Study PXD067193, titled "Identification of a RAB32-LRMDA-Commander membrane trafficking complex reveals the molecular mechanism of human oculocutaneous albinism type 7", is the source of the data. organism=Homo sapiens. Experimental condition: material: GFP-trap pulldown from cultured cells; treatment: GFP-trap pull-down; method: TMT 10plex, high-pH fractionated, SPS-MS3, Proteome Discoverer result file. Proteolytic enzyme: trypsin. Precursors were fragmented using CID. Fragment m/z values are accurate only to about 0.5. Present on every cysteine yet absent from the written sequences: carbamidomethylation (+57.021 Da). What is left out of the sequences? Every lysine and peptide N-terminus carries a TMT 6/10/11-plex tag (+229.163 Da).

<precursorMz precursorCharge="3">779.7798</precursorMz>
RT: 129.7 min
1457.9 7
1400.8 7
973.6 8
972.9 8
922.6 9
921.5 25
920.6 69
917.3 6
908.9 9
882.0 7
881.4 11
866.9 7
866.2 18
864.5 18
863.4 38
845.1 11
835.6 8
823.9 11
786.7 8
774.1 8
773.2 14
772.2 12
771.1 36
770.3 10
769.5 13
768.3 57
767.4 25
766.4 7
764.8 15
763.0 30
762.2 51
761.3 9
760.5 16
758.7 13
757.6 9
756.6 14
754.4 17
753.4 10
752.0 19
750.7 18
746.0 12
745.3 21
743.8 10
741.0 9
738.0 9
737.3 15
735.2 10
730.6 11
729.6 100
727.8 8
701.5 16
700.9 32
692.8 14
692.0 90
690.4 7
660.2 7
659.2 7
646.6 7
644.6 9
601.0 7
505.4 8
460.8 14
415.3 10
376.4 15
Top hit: VLYLLSQLQQSQMAEK [probable, 90%]
PTMs: only the fixed ones; Precursor error: -0.2 ppm; Share of listed intensity explained: 8%; Bonds covered: 7 of 15; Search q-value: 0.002; Source protein: Chromosome-associated kinesin KIF4A (KIF4A, O95239); Protein positions: 931-946; Taxon: Homo sapiens; Precursor neutral mass: 2336.318 Da; Order taken from the database: V1-Y3, L4-Q7, L8-Q9, Q10-S11, Q12-M13
Peak annotations:
  376.4 y1
  505.4 y2
  644.6 b9++
  646.6 y9++
  752.0 b11++
  835.6 y5
  866.9 y13++
  881.4 b13++
  917.3 b14++